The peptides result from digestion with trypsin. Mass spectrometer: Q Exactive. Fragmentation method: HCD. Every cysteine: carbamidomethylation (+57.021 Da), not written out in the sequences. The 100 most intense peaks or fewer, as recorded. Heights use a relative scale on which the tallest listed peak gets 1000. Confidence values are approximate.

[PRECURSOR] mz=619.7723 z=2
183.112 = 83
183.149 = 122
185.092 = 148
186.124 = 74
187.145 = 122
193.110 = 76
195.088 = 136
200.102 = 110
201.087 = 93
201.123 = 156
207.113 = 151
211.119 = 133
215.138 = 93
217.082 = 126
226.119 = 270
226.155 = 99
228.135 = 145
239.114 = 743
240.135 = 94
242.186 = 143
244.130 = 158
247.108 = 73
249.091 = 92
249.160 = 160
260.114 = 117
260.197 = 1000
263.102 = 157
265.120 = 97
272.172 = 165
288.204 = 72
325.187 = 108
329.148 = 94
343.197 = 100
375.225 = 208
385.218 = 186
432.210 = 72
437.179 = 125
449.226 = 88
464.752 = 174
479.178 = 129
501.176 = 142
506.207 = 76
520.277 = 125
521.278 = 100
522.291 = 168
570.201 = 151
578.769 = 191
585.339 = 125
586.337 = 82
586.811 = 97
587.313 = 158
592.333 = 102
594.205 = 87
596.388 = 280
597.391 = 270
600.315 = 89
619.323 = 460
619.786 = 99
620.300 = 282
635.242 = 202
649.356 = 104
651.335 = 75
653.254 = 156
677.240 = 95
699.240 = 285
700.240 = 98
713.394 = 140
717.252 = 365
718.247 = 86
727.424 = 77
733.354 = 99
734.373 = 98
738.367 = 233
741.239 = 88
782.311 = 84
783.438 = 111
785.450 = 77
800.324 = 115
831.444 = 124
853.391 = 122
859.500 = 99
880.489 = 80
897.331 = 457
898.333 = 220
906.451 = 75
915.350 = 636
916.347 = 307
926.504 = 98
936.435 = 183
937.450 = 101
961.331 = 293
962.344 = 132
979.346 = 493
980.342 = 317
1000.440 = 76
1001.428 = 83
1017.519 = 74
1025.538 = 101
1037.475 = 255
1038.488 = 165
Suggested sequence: HTM(ox)DSEFDIK
P(correct): 99%
Mods: oxidation on M3
Theoretical neutral mass: 1237.5285 Da
Error: +1.2 ppm
Matched intensity: 42%
Bond coverage: 7 of 9
Precursor neutral mass: 1237.530 Da
Order not shown by the fragments: H1-T2, I9-K10
Marked peaks:
a2: 211.119
b2: 239.114
y2-H2O: 242.186
y2: 260.197
y3: 375.225
b4-CH4SO: 437.179
internal DSEF: 479.178
b4: 501.176
y4: 522.291
b5-H2O: 570.201
y5: 651.335
b6-CH4SO: 653.254
b6-H2O: 699.240
b6-H2O+i: 700.240
b6: 717.252
y6: 738.367
b7-CH4SO: 800.324
y7: 853.391
b8-CH4SO: 915.350
b8-CH4SO+i: 916.347
y8-CH4SO: 936.435
b8-H2O: 961.331
b8: 979.346
b8+i: 980.342
y9-CH4SO: 1037.475
y9-CH4SO+i: 1038.488